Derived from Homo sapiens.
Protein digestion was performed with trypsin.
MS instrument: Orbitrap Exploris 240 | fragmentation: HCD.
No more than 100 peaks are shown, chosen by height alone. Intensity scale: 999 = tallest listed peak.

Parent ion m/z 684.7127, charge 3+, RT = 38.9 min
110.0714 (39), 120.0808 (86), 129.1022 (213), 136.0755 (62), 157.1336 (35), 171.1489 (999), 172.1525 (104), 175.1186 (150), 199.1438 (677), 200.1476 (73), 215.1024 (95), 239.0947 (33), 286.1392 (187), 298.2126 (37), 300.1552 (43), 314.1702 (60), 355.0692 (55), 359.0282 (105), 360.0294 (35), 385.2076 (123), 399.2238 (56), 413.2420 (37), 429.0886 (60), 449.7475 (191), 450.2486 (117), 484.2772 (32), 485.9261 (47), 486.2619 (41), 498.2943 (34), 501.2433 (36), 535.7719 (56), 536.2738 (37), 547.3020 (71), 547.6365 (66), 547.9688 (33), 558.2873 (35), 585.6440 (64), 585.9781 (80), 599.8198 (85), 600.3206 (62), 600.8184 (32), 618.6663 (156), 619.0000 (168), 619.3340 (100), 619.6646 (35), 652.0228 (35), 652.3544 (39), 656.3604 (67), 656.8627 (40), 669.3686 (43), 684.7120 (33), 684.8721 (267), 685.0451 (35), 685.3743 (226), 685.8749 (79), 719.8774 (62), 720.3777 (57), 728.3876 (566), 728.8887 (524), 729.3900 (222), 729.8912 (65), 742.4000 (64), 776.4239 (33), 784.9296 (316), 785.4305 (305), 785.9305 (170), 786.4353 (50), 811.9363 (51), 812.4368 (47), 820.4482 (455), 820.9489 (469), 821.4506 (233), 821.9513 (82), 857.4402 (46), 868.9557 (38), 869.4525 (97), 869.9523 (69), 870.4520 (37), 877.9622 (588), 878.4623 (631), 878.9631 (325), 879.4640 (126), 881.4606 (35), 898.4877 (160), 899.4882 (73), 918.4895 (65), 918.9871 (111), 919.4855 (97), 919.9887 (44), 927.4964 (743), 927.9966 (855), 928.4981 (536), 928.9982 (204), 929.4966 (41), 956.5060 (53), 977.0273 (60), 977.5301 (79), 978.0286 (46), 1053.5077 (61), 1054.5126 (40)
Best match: VVVDALSGLKGDLAGRYYR (very high, 99%)
Modified residues: none; Molecular formula: C92H150N26O27; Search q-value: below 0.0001; Protein match: Creatine kinase U-type, mitochondrial (CKMT1A, P12532); Protein's organism: Homo sapiens; Residues whose order the peaks leave open: S7-G8, G11-D12, L13-R16
Fragment assignments: 136.0755 immonium Y; 171.1489 a2; 172.1525 a2 isotope; 175.1186 y1; 199.1438 b2; 200.1476 b2 isotope; 215.1024 internal VD; 286.1392 internal VDA; 298.2126 b3; 300.1552 internal DAL; 314.1702 internal VVD; 385.2076 internal VVDA; 399.2238 internal VDAL; 413.2420 b4; 449.7475 y7(2+); 450.2486 y7(2+) isotope; 484.2772 b5; 501.2433 y3; 535.7719 y9(2+); 536.2738 y9(2+) isotope; 585.6440 y16(3+); 585.9781 y16(3+) isotope; 599.8198 y10(2+); 600.3206 y10(2+) isotope; 600.8184 y10(2+) 2nd isotope; 618.6663 y17(3+); 619.0000 y17(3+) isotope; 619.3340 y17(3+) 2nd isotope; 619.6646 y17(3+) 3rd isotope; 656.3604 y11(2+); 656.8627 y11(2+) isotope; 684.7120 precursor(3+); 685.0451 precursor(3+) isotope; 719.8774 y13-NH3(2+); 720.3777 y13-NH3(2+) isotope; 728.3876 y13(2+); 728.8887 y13(2+) isotope; 729.3900 y13(2+) 2nd isotope; 729.8912 y13(2+) 3rd isotope; 776.4239 y14-NH3(2+); 784.9296 y14(2+); 785.4305 y14(2+) isotope; 785.9305 y14(2+) 2nd isotope; 786.4353 y14(2+) 3rd isotope; 811.9363 y15-NH3(2+); 812.4368 y15-NH3(2+) isotope; 820.4482 y15(2+); 820.9489 y15(2+) isotope; 821.4506 y15(2+) 2nd isotope; 821.9513 y15(2+) 3rd isotope; 868.9557 y16-H2O(2+); 869.4525 y16-NH3(2+); 869.9523 y16-NH3(2+) isotope; 870.4520 y16-NH3(2+) 2nd isotope; 877.9622 y16(2+); 878.4623 y16(2+) isotope; 878.9631 y16(2+) 2nd isotope; 879.4640 y16(2+) 3rd isotope; 881.4606 y7-NH3; 898.4877 y7; 899.4882 y7 isotope; 918.4895 y17-H2O(2+); 918.9871 y17-NH3(2+); 919.4855 y17-NH3(2+) isotope; 919.9887 y17-NH3(2+) 2nd isotope; 927.4964 y17(2+); 927.9966 y17(2+) isotope; 928.4981 y17(2+) 2nd isotope; 928.9982 y17(2+) 3rd isotope; 977.0273 y18(2+); 977.5301 y18(2+) isotope; 978.0286 y18(2+) 2nd isotope; 1053.5077 y9-NH3; 1054.5126 y9-NH3 isotope